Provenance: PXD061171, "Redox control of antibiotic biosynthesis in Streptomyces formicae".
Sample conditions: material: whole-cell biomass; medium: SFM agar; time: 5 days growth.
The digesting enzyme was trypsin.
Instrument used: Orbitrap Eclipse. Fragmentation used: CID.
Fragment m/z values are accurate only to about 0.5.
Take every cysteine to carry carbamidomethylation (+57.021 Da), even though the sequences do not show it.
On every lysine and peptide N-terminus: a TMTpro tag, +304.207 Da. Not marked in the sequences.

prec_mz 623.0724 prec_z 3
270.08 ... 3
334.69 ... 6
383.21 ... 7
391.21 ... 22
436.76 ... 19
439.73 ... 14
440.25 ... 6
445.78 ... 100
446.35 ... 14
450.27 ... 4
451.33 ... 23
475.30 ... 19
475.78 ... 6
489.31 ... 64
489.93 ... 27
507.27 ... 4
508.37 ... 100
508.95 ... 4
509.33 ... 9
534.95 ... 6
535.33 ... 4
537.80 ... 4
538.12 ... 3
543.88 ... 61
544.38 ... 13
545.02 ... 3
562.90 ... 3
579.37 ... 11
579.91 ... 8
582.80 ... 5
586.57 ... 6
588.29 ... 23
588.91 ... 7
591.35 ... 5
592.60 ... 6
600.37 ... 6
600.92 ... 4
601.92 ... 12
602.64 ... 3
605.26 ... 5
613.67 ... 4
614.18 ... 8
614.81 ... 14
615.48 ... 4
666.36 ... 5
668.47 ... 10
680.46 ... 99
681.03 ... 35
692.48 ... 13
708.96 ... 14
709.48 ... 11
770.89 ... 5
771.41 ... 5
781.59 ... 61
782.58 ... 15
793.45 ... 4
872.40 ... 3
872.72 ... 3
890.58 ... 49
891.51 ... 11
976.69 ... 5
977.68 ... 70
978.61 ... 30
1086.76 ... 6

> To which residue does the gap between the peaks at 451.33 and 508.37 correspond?
Delta = 57.04; match: glycine (G) (residue mass 57.02).

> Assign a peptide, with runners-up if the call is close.
HILLPVPTALGK
Certainty: very high

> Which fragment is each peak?
  445.78 y(6)^2
  508.37 y(2)
  680.46 b(10)^2
  977.68 b(6)
  489.31 b(6)^2
  543.88 y(8)^2
  781.59 b(4)
  890.58 y(6)
  978.61 b(6)+i
  451.33 y(1)
  588.29 b(8)^2
  391.21 b(4)^2
  436.76 y(6)-18^2
  782.58 b(4)+i
  708.96 b(11)^2
  439.73 b(5)^2
  692.48 y(4)
  579.37 b(8)-18^2
  891.51 y(6)+i
  668.47 b(3)
  1086.76 y(8)
  600.37 y(9)^2
  793.45 y(5)
  537.80 b(7)^2

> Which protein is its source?
Glycerol-3-phosphate dehydrogenase (KY5_7304, A0A291QL83), residues 262 to 273.